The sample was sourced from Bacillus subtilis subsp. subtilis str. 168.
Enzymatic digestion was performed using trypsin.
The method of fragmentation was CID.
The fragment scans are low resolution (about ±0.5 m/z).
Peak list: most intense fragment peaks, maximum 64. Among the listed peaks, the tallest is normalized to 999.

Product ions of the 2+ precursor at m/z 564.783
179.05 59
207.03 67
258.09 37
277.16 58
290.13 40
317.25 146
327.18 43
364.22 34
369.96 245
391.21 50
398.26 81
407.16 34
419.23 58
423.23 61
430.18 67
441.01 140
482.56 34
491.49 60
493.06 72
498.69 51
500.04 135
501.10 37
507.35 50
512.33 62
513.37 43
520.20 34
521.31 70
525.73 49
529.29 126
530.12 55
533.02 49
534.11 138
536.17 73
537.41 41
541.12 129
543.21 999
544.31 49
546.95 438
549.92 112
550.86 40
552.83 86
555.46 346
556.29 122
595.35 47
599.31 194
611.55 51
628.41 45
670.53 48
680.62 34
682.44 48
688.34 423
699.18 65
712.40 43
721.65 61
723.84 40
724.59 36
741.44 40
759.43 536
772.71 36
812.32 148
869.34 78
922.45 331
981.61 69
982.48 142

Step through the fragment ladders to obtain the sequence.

The precursor is at m/z 564.783, its charge is 2+, and its neutral mass is 1127.551 Da.

The y ladder begins at 19.018 (water plus a proton) and is read from the C-terminus:
y(n) 317.25: +298.23 = a stretch of undetermined residues
y(n) 430.18: +112.93 = L/I
y(n) 688.34: +258.16 = a mass that would fit E + E
y(n) 759.43: +71.09 = A
y(n) 922.45: +163.02 = Y
Subtract the last y ion from the whole peptide (MH+): 206.11 = a stretch of undetermined residues

Take a proton (1.007) as the start and read the b series from the N-terminus:
b(n) 207.03: +206.02 = a stretch of undetermined residues
b(n) 369.96: +162.93 = Y
b(n) 441.01: +71.05 = A
b(n) 699.18: +258.17 = a mass that would fit E + E
b(n) 812.32: +113.14 = L/I
b(n) 869.34: +57.02 = G
b(n) 982.48: +113.14 = L/I
Beyond the last b ion, up to the whole peptide (MH+, less water): 128.07 = K/Q

Partial sequence: <gap 206.02>YA<gap 258.17>LGL(K/Q). L stands for leucine or isoleucine, which have the same mass.

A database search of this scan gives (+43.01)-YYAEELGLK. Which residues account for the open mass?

(+43.01)-Y accounts for the 206.02 gap (calc. 206.069).
EE accounts for the 258.17 gap (calc. 258.085).
Calculated mass 1127.550 Da; observed 1127.551 Da.

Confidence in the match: 0.85
Fragment assignments:
317.25 → y3
430.18 → y4
688.34 → y6
759.43 → y7
922.45 → y8
207.03 → b1
369.96 → b2
441.01 → b3
699.18 → b5
812.32 → b6
869.34 → b7
982.48 → b8
741.44 → y7-H2O
423.23 → b3-H2O
179.05 → a1
555.46 → p-H2O^2+